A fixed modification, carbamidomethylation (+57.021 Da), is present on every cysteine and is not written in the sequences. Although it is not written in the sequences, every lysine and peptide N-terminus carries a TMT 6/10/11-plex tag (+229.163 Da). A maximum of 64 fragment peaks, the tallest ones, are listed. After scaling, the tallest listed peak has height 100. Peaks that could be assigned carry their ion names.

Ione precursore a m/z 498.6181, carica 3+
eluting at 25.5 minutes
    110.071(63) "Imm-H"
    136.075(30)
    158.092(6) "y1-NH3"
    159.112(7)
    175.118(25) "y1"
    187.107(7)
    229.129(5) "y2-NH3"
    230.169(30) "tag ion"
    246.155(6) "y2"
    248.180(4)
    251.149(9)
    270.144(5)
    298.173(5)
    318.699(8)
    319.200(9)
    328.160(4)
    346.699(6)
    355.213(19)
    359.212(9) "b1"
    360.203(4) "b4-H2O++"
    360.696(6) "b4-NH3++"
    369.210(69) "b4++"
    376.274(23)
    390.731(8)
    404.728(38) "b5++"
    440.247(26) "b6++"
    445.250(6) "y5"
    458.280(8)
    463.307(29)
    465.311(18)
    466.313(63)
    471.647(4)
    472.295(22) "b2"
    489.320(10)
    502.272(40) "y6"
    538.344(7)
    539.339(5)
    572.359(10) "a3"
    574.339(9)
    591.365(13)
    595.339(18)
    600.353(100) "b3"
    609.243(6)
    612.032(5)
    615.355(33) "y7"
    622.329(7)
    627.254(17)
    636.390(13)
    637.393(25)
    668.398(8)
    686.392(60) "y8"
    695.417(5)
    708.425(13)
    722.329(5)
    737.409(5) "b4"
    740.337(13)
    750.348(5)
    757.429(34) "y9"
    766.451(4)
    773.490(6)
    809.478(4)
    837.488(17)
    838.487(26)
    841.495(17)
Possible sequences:
1) ELQHAALGGAAAR 99%
Elemental formula: C61[13C]4H109N20[15N]O19
Precursor mass error: +0.8 ppm
Share of listed intensity explained: 53%
Taxon: Felis catus
Precursor neutral mass: 1492.832 Da
Stretches of unproven order: G9-A11

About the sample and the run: Taxon: Felis catus. Sample conditions: material: kidney cortex. The sample was digested using trypsin. Mass spectrometer used: Orbitrap Fusion Lumos.